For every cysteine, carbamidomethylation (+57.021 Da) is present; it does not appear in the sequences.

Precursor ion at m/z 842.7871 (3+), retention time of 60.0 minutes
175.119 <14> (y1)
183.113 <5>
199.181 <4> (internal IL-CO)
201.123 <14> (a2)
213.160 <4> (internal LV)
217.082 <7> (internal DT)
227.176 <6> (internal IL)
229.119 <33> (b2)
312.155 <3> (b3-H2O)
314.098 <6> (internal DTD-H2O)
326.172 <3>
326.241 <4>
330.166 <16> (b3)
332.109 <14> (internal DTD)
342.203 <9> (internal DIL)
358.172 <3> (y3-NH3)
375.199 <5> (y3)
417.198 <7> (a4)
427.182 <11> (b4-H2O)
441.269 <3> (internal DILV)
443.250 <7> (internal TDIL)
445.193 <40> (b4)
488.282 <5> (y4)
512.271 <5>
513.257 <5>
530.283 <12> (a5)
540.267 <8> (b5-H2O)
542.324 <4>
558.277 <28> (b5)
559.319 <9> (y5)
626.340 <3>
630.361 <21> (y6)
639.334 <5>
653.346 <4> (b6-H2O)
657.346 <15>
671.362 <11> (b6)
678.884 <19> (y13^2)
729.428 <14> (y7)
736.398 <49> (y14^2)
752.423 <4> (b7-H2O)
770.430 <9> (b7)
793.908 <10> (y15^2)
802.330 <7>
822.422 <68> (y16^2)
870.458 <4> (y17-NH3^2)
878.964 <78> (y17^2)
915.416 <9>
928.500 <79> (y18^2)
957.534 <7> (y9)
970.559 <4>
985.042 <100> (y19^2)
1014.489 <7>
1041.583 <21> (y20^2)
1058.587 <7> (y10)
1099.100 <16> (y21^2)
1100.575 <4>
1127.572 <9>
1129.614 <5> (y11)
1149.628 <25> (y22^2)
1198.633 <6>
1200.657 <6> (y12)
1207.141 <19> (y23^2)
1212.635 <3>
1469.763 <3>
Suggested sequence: IDTDILVLGDDRAATDLVAALAER [99%]
Monoisotopic mass: 2525.3337 Da | Error: +2.3 ppm | Explained intensity: 89% | Cleavages seen: 21 of 23 | Source protein: Oxidoreductase (FRAAL5173, Q0RFD3) | Measured neutral mass: 2525.339 Da | Order not fixed by the main ion series: D16-L17, A22-E23

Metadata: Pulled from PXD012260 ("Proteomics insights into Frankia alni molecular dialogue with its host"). The sample material stems from Frankia alni ACN14a. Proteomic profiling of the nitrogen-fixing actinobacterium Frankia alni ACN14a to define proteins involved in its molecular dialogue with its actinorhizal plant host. Sample details: strain: ACN14a. Enzyme: trypsin. Tandem mass spectra were obtained on Q Exactive.